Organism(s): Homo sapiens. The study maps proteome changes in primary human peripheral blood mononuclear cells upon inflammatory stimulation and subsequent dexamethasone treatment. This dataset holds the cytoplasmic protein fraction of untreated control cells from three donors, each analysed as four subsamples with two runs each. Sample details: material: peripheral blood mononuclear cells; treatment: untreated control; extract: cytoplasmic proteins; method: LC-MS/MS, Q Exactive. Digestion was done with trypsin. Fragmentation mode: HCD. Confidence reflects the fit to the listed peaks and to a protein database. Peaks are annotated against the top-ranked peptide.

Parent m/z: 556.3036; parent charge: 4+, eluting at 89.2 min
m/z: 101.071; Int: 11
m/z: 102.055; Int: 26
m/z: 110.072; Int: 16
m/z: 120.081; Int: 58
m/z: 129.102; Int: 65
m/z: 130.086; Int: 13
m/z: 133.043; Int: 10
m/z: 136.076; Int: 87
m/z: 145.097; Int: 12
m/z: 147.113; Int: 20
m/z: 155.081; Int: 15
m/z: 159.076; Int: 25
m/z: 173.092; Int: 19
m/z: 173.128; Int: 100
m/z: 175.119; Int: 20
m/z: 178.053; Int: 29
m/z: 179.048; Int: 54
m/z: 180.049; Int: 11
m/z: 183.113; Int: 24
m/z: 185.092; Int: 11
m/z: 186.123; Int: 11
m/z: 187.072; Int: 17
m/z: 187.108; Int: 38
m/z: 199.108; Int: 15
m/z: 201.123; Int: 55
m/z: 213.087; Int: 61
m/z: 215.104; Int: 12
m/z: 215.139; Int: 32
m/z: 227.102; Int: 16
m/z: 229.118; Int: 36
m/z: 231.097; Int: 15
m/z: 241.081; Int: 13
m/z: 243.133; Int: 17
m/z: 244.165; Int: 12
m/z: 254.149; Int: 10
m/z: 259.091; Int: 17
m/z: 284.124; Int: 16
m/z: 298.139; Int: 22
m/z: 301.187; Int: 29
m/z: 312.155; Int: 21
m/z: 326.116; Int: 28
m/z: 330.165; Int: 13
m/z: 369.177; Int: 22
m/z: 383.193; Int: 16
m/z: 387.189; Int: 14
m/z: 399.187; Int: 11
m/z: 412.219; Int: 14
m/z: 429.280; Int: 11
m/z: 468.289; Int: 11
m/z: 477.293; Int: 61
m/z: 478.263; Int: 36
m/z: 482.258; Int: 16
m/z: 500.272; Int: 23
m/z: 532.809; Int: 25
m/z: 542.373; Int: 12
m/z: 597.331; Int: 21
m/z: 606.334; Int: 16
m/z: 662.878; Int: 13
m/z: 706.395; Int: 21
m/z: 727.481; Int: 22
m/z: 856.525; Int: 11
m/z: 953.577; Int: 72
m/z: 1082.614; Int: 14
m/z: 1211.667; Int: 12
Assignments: 102.055 immonium E; 129.102 y1-18; 130.086 y1-17; 147.113 y1; 201.123 a2; 229.118 b2; 244.165 y2; 284.124 APD internal; 301.187 y3; 312.155 PDV internal; 330.165 SIE internal; 383.193 APDV internal; 387.189 DVTA internal; 399.187 PDVS internal; 412.219 PEGK internal; 429.280 y4; 468.289 y9-18(2+); 477.293 y9(2+); 482.258 b5-18; 500.272 b5; 532.809 y10-18(2+); 597.331 b6; 606.334 y11(2+); 662.878 y12(2+); 706.395 y13(2+); 727.481 y7; 856.525 y8; 953.577 y9; 1082.614 y10; 1211.667 y11
Call: IDVTAPDVSIEEPEGKLKGPK 0.98
PTMs: none | Intensity explained: 44% | From protein: Neuroblast differentiation-associated protein AHNAK (AHNAK, Q09666) | Species: Homo sapiens | Precursor neutral mass: 2221.185 Da